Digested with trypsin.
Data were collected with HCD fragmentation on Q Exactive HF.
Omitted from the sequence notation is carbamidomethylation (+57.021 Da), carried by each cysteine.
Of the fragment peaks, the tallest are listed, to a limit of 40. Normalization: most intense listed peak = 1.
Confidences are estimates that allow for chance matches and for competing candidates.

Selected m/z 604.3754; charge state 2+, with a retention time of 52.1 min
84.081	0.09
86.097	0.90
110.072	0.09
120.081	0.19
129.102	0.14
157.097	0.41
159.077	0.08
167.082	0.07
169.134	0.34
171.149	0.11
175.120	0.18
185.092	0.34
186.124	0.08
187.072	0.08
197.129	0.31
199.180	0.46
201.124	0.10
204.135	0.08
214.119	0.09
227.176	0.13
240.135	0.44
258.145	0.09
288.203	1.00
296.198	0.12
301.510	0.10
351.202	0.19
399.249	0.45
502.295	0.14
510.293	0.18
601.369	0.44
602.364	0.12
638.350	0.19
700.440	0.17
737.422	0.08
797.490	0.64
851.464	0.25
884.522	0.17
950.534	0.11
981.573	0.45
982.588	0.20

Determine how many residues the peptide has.
Peptide length = 11 residues.

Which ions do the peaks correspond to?
m/z 175.120: y1
m/z 288.203: y2
m/z 502.295: y4
m/z 601.369: y5
m/z 700.440: y6
m/z 797.490: y7
m/z 399.249: y7++
m/z 884.522: y8
m/z 981.573: y9
m/z 227.176: b2
m/z 199.180: a2
m/z 157.097: internal PS-CO
m/z 167.082: internal PS-H2O
m/z 169.134: internal PV-CO
m/z 185.092: internal PS
m/z 197.129: internal PV
m/z 296.198: internal PVV
m/z 510.293: internal PVVVD
m/z 86.097: immonium L/I

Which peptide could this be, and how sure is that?
#1 LIPSPVVVDIR | 0.99

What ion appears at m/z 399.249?
Peak at m/z 399.249, assigned y7++: the last 7 residues (PVVVDIR), charge 2+.

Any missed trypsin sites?
No, none.

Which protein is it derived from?
Iron-containing alcohol dehydrogenase family protein (OGH68_32810, A0ABY6IFU8), residues 7 to 17.

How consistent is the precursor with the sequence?
Against the calculated m/z of 604.3741, the error is +2.2 ppm.